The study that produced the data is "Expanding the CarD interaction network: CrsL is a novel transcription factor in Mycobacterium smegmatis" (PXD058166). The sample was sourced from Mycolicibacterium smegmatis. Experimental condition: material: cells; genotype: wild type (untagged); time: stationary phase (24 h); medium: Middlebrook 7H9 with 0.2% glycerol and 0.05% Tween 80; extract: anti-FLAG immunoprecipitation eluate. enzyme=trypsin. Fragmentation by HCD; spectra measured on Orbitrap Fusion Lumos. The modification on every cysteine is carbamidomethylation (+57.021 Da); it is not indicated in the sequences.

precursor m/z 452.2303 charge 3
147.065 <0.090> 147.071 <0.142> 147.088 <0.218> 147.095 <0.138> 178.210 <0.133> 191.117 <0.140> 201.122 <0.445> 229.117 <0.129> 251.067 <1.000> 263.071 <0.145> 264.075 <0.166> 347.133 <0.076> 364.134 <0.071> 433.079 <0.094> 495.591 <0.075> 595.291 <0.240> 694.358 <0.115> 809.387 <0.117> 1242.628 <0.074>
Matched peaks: a(2) 201.122, b(2) 229.117, y(5) 595.291, y(6) 694.358, y(7) 809.387
Call: DIAFVDVPGHER
Posterior probability: 90%
Chemical formula: C60H91N17O19; Calculated monoisotopic mass: 1353.6677 Da; Precursor error: +1.0 ppm; Intensity explained: 29%; Bonds covered: 4 of 11; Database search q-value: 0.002; From protein: Selenocysteine-specific translation elongation factor, SelB (MSMEI_1810, I7FYX6); Taxon: Mycolicibacterium smegmatis; Measured neutral mass: 1353.669 Da